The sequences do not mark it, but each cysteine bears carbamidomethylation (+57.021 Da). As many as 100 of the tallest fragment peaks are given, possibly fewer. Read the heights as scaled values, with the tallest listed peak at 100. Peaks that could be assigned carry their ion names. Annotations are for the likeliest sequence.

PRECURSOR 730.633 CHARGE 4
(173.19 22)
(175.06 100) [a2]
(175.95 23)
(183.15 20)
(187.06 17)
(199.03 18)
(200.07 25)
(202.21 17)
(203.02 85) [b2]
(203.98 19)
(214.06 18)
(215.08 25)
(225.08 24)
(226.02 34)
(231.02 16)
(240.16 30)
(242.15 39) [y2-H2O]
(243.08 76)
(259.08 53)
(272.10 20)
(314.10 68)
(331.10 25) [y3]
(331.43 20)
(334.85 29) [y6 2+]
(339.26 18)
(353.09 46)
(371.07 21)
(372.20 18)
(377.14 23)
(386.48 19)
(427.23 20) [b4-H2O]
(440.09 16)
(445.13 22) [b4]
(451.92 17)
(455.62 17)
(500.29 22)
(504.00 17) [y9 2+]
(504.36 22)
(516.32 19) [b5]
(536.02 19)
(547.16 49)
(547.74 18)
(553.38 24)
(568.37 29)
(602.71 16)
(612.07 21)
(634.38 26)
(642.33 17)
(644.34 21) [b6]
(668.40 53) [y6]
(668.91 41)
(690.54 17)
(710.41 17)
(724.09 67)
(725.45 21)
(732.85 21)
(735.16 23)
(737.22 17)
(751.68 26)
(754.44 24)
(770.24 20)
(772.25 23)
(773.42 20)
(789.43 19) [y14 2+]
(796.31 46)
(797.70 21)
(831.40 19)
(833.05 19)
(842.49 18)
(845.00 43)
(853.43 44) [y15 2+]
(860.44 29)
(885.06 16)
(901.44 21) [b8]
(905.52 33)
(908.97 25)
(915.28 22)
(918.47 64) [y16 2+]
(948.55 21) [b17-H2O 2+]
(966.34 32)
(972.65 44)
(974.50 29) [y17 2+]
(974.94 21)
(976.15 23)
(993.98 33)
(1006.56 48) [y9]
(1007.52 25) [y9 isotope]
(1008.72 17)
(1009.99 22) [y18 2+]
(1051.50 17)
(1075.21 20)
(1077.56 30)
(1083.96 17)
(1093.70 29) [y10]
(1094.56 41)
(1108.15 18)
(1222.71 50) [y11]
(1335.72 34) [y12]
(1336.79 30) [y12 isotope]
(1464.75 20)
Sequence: AMLEAQQEALEELQLESPKLHAEAIK [0.99]
Modifications: none
Molecular formula: C127H211N33O43S
Calculated mass: 2918.5059 Da
Matched intensity: 31%
Bonds covered: 15 of 25
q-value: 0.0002
Observed mass: 2918.503 Da
Order not fixed by the main ion series: A1-M2, L3-E4, Q7-E8, L13-Q14, P18-L20, H21-E23, A24-K26

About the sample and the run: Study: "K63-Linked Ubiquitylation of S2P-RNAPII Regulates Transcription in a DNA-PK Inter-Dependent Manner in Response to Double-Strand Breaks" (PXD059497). Sample organism: Homo sapiens. Cell lysis, immunoprecipitation with anti-S2P-RNAPII or IgG, on-bead digestion; EvoSep ONE LC coupled to Orbitrap Fusion Lumos with FAIMS Pro, label-free quantitation. Experimental condition: strain: U2OS; material: cell lysate immunoprecipitate; treatment: neocarzinostatin; time: 30 min; antibody: S2P-RNAPII; extract: immunoprecipitation, on-bead digestion. Proteolytic enzyme: trypsin. Precursors were fragmented using HCD; instrument: Orbitrap Fusion Lumos. Low-resolution MS/MS; allow 0.5 m/z on fragment masses.